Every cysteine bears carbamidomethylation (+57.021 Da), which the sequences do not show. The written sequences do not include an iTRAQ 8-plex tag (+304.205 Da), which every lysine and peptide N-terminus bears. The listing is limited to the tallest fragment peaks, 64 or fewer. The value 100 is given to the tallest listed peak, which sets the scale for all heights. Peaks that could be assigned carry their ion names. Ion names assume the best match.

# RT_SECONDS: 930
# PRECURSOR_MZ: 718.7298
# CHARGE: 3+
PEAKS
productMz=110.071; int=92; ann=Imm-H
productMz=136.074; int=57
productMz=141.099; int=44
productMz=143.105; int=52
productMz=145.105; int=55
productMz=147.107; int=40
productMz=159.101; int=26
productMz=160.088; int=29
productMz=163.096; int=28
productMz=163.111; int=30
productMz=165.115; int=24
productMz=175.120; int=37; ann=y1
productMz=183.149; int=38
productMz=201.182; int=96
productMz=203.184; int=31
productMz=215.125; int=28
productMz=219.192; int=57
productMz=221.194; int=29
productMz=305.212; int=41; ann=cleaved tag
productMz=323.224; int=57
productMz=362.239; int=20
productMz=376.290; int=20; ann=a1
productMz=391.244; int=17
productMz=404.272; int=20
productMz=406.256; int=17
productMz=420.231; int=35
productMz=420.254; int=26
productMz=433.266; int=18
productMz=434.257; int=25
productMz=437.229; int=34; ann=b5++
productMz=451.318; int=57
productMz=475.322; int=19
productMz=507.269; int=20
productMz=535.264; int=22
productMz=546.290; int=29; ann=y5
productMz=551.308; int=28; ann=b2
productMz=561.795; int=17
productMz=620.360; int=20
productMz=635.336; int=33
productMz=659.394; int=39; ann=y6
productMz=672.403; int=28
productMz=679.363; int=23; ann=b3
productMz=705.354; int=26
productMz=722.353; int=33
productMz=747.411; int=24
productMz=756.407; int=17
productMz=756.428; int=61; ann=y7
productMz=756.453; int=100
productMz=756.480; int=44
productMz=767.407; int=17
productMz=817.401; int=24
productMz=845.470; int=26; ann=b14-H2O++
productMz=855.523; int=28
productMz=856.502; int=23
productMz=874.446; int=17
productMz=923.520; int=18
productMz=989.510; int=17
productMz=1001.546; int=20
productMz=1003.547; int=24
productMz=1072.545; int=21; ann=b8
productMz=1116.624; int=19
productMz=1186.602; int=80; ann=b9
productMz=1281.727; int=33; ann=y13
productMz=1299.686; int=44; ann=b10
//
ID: VM[Oxidation]QGHAGANLVPLVASNR, confident
Error: -0.3 ppm; Stretches of unproven order: V1-M2, G4-H5, A6-A8, V14-N17

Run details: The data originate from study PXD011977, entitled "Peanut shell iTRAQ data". The sample is from Arachis hypogaea. Conditions of this sample: run type: fraction series; material: shell; extract: high-pH reversed-phase peptide fraction; itraq channels: mixed treatment conditions. Proteolytic enzyme: trypsin. The instrument was TripleTOF 5600.